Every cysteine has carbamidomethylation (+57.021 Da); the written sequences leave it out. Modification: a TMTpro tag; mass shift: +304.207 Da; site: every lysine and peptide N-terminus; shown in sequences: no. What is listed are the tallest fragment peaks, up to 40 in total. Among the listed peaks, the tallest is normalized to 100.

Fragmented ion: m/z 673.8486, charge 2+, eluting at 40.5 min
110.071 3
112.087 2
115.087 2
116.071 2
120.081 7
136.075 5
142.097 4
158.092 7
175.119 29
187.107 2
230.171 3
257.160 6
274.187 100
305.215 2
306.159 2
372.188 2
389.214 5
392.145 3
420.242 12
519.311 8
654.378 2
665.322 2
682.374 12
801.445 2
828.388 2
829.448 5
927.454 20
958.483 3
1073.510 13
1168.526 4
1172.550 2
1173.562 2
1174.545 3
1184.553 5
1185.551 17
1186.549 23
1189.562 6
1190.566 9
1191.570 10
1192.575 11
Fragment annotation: y1 +R 175.119; y2 +V 274.187; y3 +D 389.214; y5 +FE 665.322; y6 +Y 828.388; y7 +V 927.454; b1 +D 420.242; b2 +V 519.311; b3 +Y 682.374; b4 +F 829.448; b5 +E 958.483; b6 +D 1073.510; y1-NH3 158.092; y2-NH3 257.160; y3-NH3 372.188; a3 654.378; a4 801.445; internal FED 392.145; immonium R-NH3 112.087; immonium F 120.081; immonium Y 136.075; intact tag 305.215
Hits: {"DVYFEDVR": "near certain"}
PTMs: only the fixed ones; Molecular formula: C55[13C]7H92N12[15N]2O19; Mass error: -0.9 ppm; Intensity explained: 69%; Bonds covered: 7 of 7; Species: Homo sapiens; Measured neutral mass: 1345.683 Da; Residues whose order the peaks leave open: none

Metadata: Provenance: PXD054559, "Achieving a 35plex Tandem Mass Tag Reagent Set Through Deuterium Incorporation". The analysed material came from Homo sapiens. Digested with trypsin. Peptide fragmentation: HCD.